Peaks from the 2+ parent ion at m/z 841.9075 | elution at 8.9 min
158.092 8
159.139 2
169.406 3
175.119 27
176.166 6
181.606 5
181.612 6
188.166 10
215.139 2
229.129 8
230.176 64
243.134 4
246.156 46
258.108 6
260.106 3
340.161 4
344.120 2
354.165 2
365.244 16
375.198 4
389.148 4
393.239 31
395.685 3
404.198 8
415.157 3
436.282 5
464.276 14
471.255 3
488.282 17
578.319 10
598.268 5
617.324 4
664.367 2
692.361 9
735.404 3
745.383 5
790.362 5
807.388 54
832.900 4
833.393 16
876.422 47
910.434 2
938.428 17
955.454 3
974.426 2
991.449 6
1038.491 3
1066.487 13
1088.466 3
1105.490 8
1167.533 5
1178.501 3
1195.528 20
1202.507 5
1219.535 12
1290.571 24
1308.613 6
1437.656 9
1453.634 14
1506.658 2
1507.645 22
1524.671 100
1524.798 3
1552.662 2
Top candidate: [TMT6plex]-YANNDMQELEAR, probability 99%
Formula: C67[13C]4H112N19[15N]O25S | Precursor error: +4.3 ppm | Explained intensity: 65% | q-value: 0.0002 | Species: Escherichia coli | Residues whose order the peaks leave open: none
Explained peaks: 158.092 is y1-NH3 | 175.119 is y1 | 215.139 is int EL-CO | 229.129 is y2-NH3 | 243.134 is int EL | 246.156 is y2 | 258.108 is int QE | 260.106 is int MQ | 344.120 is int NND | 365.244 is a1 | 375.198 is y3 | 389.148 is int MQE | 393.239 is b1 | 415.157 is int ANND | 436.282 is a2 | 464.276 is b2 | 471.255 is y4-NH3 | 488.282 is y4 | 578.319 is b3 | 617.324 is y5 | 692.361 is b4 | 745.383 is y6 | 790.362 is b5-NH3 | 807.388 is b5 | 832.900 is precursor-H2O++ | 833.393 is precursor-NH3++ | 876.422 is y7 | 910.434 is a6 | 938.428 is b6 | 974.426 is y8-NH3 | 991.449 is y8 | 1038.491 is a7 | 1066.487 is b7 | 1088.466 is y9-NH3 | 1105.490 is y9 | 1167.533 is a8 | 1178.501 is b8-NH3 | 1195.528 is b8 | 1202.507 is y10-NH3 | 1219.535 is y10 | 1290.571 is y11 | 1308.613 is b9 | 1437.656 is b10

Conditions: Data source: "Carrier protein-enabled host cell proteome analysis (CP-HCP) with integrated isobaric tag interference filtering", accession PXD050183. Sampled organism(s): Escherichia coli. Recorded for this sample: strain: DH5-alpha; material: cell lysate digest; medium: LB broth. Peptides were generated by digestion with trypsin. Data were collected with HCD fragmentation on Orbitrap Fusion.